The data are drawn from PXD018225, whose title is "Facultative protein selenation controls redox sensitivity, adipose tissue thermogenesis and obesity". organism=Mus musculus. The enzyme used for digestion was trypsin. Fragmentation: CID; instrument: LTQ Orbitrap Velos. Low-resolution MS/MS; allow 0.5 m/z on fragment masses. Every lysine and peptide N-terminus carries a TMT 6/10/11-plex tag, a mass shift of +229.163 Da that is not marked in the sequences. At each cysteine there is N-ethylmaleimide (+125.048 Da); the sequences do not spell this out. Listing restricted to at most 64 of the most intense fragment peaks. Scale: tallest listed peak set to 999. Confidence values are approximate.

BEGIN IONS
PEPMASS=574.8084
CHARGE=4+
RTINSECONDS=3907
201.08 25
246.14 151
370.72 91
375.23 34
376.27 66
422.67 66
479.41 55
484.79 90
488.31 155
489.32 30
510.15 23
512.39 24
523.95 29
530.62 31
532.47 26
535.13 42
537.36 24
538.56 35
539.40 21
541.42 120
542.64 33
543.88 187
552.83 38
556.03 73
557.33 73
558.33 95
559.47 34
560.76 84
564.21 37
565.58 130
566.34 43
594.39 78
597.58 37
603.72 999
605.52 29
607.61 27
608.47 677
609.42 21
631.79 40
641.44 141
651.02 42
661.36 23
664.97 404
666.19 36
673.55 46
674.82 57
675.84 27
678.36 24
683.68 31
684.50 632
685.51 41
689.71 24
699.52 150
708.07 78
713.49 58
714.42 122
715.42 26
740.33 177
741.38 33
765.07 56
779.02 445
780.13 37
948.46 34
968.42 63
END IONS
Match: KQELEEICHDLEAR
Match confidence: secure
Formula: C93[13C]8H164N24[15N]2O32S | Monoisotopic mass: 2295.1935 Da | Intensity explained: 68% | From protein: Myosin-9 (Myh9, Q8VDD5) | Residues: 910-923 | Taxon: Mus musculus | Measured neutral mass: 2295.204 Da
Fragment assignments: [(246.14, "y_2"), (370.72, "y_6²⁺"), (375.23, "y_3"), (484.79, "y_7²⁺"), (488.31, "y_4"), (489.32, "y_4+i"), (541.42, "y_8²⁺"), (543.88, "b_5²⁺"), (565.58, "b_9³⁺"), (603.72, "b_10³⁺"), (608.47, "b_6²⁺"), (641.44, "b_11³⁺"), (664.97, "b_7²⁺"), (684.50, "b_12³⁺"), (740.33, "y_6"), (741.38, "y_6+i"), (779.02, "b_8²⁺"), (968.42, "y_7")]